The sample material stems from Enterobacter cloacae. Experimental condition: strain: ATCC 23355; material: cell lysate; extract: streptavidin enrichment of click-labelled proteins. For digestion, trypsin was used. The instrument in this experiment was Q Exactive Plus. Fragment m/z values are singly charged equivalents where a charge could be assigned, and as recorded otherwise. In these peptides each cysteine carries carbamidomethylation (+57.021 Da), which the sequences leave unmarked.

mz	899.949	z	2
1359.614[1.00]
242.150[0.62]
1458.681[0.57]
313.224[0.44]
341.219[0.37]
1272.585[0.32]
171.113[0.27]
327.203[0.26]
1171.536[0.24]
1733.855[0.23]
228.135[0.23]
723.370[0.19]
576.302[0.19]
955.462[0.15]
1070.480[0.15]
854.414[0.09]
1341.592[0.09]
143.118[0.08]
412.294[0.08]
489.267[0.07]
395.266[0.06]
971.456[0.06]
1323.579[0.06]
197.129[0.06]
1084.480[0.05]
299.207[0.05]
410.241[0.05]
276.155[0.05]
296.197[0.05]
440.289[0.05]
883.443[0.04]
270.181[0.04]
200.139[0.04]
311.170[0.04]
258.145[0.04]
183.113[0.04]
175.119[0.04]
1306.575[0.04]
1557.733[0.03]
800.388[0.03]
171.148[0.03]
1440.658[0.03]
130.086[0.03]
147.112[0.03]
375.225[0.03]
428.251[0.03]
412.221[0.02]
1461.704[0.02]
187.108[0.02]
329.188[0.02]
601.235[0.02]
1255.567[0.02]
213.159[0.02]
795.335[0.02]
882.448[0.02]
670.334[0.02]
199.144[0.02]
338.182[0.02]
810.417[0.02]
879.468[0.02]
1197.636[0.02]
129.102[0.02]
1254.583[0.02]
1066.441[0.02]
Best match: IGAVVSTTDTMFSNVEK
Probability: 99%
Modifications: none; Elemental formula: C77H127N19O28S; Explained intensity: 83%; Bonds covered: 15 of 16; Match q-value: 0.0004; From protein: DEAD/DEAH box helicase family protein (HWQ14_10605, A0A7H8UE78); Species: Enterobacter cloacae; Residues whose order the peaks leave open: I1-G2
Interpreted peaks:
- 129.102: y(1)-H2O
- 130.086: y(1)-NH3
- 143.118: a(2)
- 147.112: y(1)
- 171.113: b(2)
- 171.148: int(VV-CO)
- 187.108: int(VS)
- 199.144: int(VV)
- 228.135: int(GAV)
- 242.150: b(3)
- 258.145: y(2)-H2O
- 270.181: int(AVV)
- 276.155: y(2)
- 313.224: a(4)
- 327.203: int(GAVV)
- 341.219: b(4)
- 375.225: y(3)
- 412.294: a(5)
- 440.289: b(5)
- 489.267: y(4)
- 576.302: y(5)
- 723.370: y(6)
- 854.414: y(7)
- 955.462: y(8)
- 1070.480: y(9)
- 1171.536: y(10)
- 1254.583: y(11)-H2O
- 1255.567: y(11)-NH3
- 1272.585: y(11)
- 1341.592: y(12)-H2O
- 1359.614: y(12)
- 1440.658: y(13)-H2O
- 1458.681: y(13)
- 1557.733: y(14)